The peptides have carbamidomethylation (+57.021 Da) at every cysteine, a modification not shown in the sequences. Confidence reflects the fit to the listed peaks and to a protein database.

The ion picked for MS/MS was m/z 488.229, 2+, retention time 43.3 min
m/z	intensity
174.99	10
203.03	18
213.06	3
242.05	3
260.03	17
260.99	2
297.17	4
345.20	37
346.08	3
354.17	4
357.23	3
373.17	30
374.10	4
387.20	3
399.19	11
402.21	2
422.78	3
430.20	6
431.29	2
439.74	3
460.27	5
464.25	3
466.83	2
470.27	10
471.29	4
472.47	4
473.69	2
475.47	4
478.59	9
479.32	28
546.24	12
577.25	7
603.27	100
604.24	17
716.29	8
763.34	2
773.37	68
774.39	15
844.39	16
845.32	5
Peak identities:
  603.27 y5
  773.37 y7
  345.20 a4
  373.17 b4
  479.32 precursor-H2O++
  203.03 b2
  260.03 b3
  604.24 y5 isotope
  844.39 y8
  774.39 y7 isotope
  546.24 y4
  399.19 y3
  174.99 a2
  716.29 y6
  577.25 b6
  430.20 b5
  845.32 y8 isotope
  374.10 b4 isotope
  387.20 y7++
  213.06 y2
  242.05 b3-H2O
  422.78 y8++
  431.29 b5 isotope
  402.21 a5
  763.34 b7
Ranking:
* MAGLGFWGH (very strong, 99%)
Modified residues: none
Molecular formula: C46H62N12O10S
Explained intensity: 87%
Cleavages seen: 7 of 8
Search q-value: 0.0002
Neutral mass: 974.443 Da
Specificity: one end was not made by the enzyme
Residues whose order the peaks leave open: G8-H9

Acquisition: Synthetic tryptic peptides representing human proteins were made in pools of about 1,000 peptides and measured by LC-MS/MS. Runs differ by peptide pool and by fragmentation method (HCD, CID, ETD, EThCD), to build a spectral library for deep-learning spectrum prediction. Sample details: run type: standard; material: synthetic tryptic peptide pool. The mass spectrometer used was Orbitrap Fusion ETD, with CID as the fragmentation method. Expect fragment mass errors of up to 0.5 m/z. Material: synthetic peptides.